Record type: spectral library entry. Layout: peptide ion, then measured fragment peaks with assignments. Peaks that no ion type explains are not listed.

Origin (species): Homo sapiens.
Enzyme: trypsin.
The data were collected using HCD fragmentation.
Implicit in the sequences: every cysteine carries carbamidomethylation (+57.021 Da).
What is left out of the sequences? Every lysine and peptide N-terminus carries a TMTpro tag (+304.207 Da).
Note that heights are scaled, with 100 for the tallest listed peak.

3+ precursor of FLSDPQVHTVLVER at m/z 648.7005
110.071		63 "imm. H"
112.087		2 "imm. R-NH3"
120.081		4 "imm. F"
158.092		4 "y1-NH3"
173.128		3 "int(LS-CO)"
175.119		33 "y1"
198.123		6 "int(PQ-CO)"
201.123		6 "int(LS)"
203.066		2 "int(SD)"
209.139		3 "int(VH-CO)"
213.159		3 "int(VL)"
226.118		43 "int(PQ)"
229.118		2 "int(VE)"
237.134		7 "int(VH)"
239.113		8 "int(HT)"
287.134		5 "y2-NH3"
304.161		3 "y2"
305.215		4 "tag ion"
314.207		4 "int(TVL)"
320.172		3 "int(VHT-H2O)"
325.186		8 "int(PQV)"
338.182		5 "int(VHT)"
386.202		3 "y3-NH3"
403.230		6 "y3"
418.243		10 "y7-H2O 2+"
418.744		10 "y7-H2O 2+ isotope"
424.289		5 "a1"
427.247		6 "y7 2+"
451.265		4 "int(HTVL)"
452.284		26 "b1"
462.244		3 "int(PQVH)"
467.776		2 "y8-H2O 2+"
516.313		13 "y4"
565.367		15 "b2"
580.330		2 "y10-H2O 2+"
589.336		6 "y10 2+"
615.383		19 "y5"
634.387		5 "b3-H2O"
652.399		11 "b3"
662.362		3 "int(PQVHTV)"
698.424		2 "y6-H2O"
716.428		48 "y6"
749.414		4 "b4-H2O"
767.425		100 "b4"
835.476		6 "y7-H2O"
853.486		47 "y7"
864.478		4 "b5"
934.546		2 "y8-H2O"
952.554		19 "y8"
964.541		4 "a6"
992.536		13 "b6"
993.539		13 "b6 isotope"
1080.614		4 "y9"
1091.600		6 "b7"
1092.601		6 "b7 isotope"
1177.666		12 "y10"
1379.723		2 "y12"
Posterior probability: 0.99

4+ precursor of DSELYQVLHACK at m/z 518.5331
110.071		32 "imm. H"
136.075		100 "imm. Y"
181.108		3 "int(HA-CO)"
200.139		4 "int(QV-CO)"
209.103		6 "int(HA)"
223.155		4 "int(LH-CO)"
228.135		4 "int(QV)"
249.160		3 "int(LY-CO)"
251.150		8 "int(LH)"
277.155		2 "int(LY)"
292.129		17 "int(YQ)"
305.215		12 "tag ion"
322.187		3 "int(LHA)"
350.218		3 "int(VLH)"
391.197		6 "int(YQV)"
405.213		2 "int(LYQ)"
410.227		24 "y4 2+"
420.242		20 "b1"
451.320		17 "y1"
466.769		9 "y5 2+"
478.275		2 "int(QVLH)"
489.263		8 "b2-H2O"
507.273		21 "b2"
516.303		6 "y6 2+"
571.820		14 "y7-NH3 2+"
580.330		4 "y7 2+"
608.322		17 "a3"
611.350		28 "y2"
618.304		4 "b3-H2O"
636.315		73 "b3"
661.862		9 "y8 2+"
682.387		36 "y3"
721.402		6 "a4"
731.391		3 "b4-H2O"
749.399		27 "b4"
819.445		15 "y4"
912.464		2 "b5"
932.530		5 "y5"
Posterior probability: 0.99

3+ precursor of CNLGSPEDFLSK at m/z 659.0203
120.081		69 "imm. F"
157.097		3 "int(SP-CO)"
167.081		3 "int(SP-H2O)"
173.128		5 "int(LS-CO)"
183.113		3 "int(LS-H2O)"
185.092		7 "int(SP)"
199.108		16 "int(PE-CO)"
201.123		4 "int(LS)"
227.103		23 "int(PE)"
235.107		6 "int(DF-CO)"
263.103		4 "int(DF)"
305.215		15 "tag ion"
314.134		3 "int(SPE)"
324.118		3 "int(PED-H2O)"
342.129		76 "int(PED)"
429.161		7 "int(SPED)"
437.252		3 "a1"
451.321		52 "y1"
465.246		14 "b1"
489.197		6 "int(PEDF)"
520.345		3 "y2-H2O"
538.353		100 "y2"
551.295		4 "a2"
579.289		37 "b2"
651.438		30 "y3"
664.379		10 "a3"
692.372		26 "b3"
749.394		31 "b4"
798.507		8 "y4"
808.432		18 "a5"
818.415		13 "b5-H2O"
836.426		61 "b5"
913.530		5 "y5"
1062.522		3 "b7"
1177.547		11 "b8"
Posterior probability: 0.99

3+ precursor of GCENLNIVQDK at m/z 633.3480
200.139		12 "int(NL-CO)"
226.082		7 "int(EN-H2O)"
226.165		4 "y1 2+"
228.134		21 "int(NL)"
244.092		5 "int(EN)"
283.677		5 "y2 2+"
305.214		14 "tag ion"
338.701		14 "y3-H2O 2+"
339.195		2 "y3-NH3 2+"
362.236		15 "b1"
451.320		47 "y1"
494.270		5 "a2"
522.266		46 "b2"
566.346		47 "y2"
651.308		37 "b3"
676.393		9 "y3-H2O"
677.378		30 "y3-NH3"
694.404		56 "y3"
737.357		8 "a4"
747.342		3 "b4-H2O"
765.352		100 "b4"
793.474		31 "y4"
850.440		8 "a5"
878.435		27 "b5"
906.552		3 "y5"
964.484		6 "a6"
975.453		7 "b6-NH3"
992.478		58 "b6"
1020.596		4 "y6"
1077.574		3 "a7"
1105.558		6 "b7"
Posterior probability: 0.99